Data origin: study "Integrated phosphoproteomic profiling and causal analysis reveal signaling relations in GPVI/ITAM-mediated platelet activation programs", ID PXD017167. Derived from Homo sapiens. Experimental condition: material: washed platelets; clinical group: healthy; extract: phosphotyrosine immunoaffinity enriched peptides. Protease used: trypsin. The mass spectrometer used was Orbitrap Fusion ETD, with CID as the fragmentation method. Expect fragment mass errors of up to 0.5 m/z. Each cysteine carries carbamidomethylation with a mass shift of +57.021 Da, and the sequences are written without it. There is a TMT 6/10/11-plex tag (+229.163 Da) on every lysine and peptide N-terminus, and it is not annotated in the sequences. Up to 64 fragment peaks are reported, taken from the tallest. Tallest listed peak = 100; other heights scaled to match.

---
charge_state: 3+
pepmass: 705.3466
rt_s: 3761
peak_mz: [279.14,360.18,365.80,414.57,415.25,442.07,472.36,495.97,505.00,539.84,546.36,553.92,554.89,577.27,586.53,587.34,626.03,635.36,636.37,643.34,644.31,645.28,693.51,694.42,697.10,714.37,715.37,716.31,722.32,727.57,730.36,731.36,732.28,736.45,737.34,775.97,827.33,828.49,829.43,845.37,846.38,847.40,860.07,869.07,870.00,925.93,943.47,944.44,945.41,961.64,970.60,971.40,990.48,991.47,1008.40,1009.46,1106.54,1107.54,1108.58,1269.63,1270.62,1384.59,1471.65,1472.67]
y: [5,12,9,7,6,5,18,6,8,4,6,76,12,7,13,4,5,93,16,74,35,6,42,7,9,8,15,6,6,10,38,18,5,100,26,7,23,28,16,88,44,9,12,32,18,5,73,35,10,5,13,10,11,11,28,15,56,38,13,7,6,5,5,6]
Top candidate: ELNELDYYDSPSVNAR (prob. 99%)
Mods: only the fixed ones
Precursor error: +0.6 ppm
Cleavages seen: 10 of 15
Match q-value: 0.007
Protein match: Alpha-actinin-1 (ACTN1, P12814)
Location: 460-475
Organism: Homo sapiens
Residues the ladder does not order: E1-L2, N3-E4, L5-D6, S12-V13, N14-A15
Peaks accounted for: y(3) 360.18; y(5) 546.36; y(6) 643.34; y(7) 730.36; y(7)²⁺ 365.80; y(8) 845.37; y(9) 1008.40; y(9)²⁺ 505.00; y(10)²⁺ 586.53; b(2) 472.36; b(4) 715.37; b(6) 943.47; b(7) 1106.54; b(7)²⁺ 553.92; b(8) 1269.63; b(8)²⁺ 635.36; b(9) 1384.59; b(10) 1471.65; b(10)²⁺ 736.45; b(15)²⁺ 970.60; y(9)-H2O 990.48; y(10)-H2O²⁺ 577.27; b(10)-H2O²⁺ 727.57; b(11)-H2O²⁺ 775.97; b(13)-H2O²⁺ 869.07; b(14)-H2O²⁺ 925.93; b(15)-H2O²⁺ 961.64; b(5) or b(12)²⁺ 828.49; y(6) M+1 644.31; b(4) M+1 716.31; y(7) M+1 731.36; y(8) M+1 846.38; b(6) M+1 944.44; y(9) M+1 1009.46; b(7) M+1 1107.54; b(8) M+1 1270.62